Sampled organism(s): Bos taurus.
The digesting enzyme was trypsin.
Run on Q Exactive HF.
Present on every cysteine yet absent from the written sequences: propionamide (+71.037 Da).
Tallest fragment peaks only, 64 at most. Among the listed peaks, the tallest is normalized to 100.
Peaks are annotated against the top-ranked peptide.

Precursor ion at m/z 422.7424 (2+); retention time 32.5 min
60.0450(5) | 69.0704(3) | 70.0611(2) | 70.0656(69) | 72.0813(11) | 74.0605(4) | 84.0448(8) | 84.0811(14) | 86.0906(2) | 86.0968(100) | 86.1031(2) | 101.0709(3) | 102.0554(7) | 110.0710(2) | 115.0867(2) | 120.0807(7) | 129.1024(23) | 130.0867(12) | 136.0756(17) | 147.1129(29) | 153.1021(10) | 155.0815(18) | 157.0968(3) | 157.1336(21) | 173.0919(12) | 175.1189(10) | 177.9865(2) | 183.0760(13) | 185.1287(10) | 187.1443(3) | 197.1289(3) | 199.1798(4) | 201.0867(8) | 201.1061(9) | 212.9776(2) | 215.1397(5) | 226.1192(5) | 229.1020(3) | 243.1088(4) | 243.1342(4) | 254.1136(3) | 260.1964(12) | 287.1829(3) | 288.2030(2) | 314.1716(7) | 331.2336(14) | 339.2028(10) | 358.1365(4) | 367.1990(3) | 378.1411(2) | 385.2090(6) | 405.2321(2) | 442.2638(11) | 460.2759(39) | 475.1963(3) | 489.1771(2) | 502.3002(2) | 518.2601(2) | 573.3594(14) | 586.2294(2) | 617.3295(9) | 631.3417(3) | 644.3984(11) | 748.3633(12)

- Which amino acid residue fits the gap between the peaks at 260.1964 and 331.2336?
  The peaks are 71.0372 apart, matching alanine (A) with residue mass 71.0371.

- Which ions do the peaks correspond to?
  147.1129 = y1 +K, 260.1964 = y2 +L, 331.2336 = y3 +A, 460.2759 = y4 +E, 573.3594 = y5 +I, 287.1829 = y5++, 644.3984 = y6 +A, 201.0867 = b2 +EA, 385.2090 = b4 +AI, 129.1024 = y1-H2O, 130.0867 = y1-NH3, 442.2638 = y4-H2O, 183.0760 = b2-H2O, 254.1136 = b3-H2O, 367.1990 = b4-H2O, 102.0554 = a1, 173.0919 = a2, 157.1336 = AI-CO internal, 185.1287 = AI internal, 215.1397 = IE-CO internal, 243.1342 = IE internal, 314.1716 = AIE internal, 84.0448 = immonium E-H2O, 84.0811 = immonium K-NH3, 86.0968 = immonium L/I

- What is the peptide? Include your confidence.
  EAAIEALK
Est. probability: 0.99

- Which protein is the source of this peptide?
  NAD(P)H dehydrogenase [quinone] 1 (NQO1, A0AAA9TJ11), residues 59 to 66.

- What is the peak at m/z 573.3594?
  The peak at m/z 573.3594 belongs to y5, i.e. the last 5 residues (IEALK), charge 1+.

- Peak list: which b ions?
  b2 and b4.